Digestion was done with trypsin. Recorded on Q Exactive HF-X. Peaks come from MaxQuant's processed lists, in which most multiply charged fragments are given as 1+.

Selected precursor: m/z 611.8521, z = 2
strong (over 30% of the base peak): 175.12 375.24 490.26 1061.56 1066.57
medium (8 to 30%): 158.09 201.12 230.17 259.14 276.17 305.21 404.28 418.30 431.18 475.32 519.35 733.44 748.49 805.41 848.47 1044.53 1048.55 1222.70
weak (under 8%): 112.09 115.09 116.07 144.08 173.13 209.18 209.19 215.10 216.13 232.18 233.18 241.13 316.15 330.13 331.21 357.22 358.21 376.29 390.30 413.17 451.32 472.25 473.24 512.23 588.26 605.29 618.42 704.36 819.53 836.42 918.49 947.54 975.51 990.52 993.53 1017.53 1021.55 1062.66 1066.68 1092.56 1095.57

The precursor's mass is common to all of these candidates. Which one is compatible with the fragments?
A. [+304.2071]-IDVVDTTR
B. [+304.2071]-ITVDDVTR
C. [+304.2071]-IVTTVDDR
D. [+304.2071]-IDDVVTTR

Candidate B: [+304.2071]-ITVDDVTR.

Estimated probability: 0.99
Annotation:
y1	175.12
y2	276.17
y3	375.24
y4	490.26
y5	605.29
y6	704.36
y7	805.41
b1	418.30
b2	519.35
b3	618.42
b4	733.44
b5	848.47
b6	947.54
y1-NH3	158.09
y2-NH3	259.14
y3-H2O	357.22
y3-NH3	358.21
y4-H2O	472.25
y4-NH3	473.24
y5-NH3	588.26
a1	390.30
parent	1222.70
TV-CO internal	173.13
TV internal	201.12
VD internal	215.10
TVD internal	316.15
VDD internal	330.13
TVDD internal	431.18
Imm-R-NH3	112.09
intact tag	305.21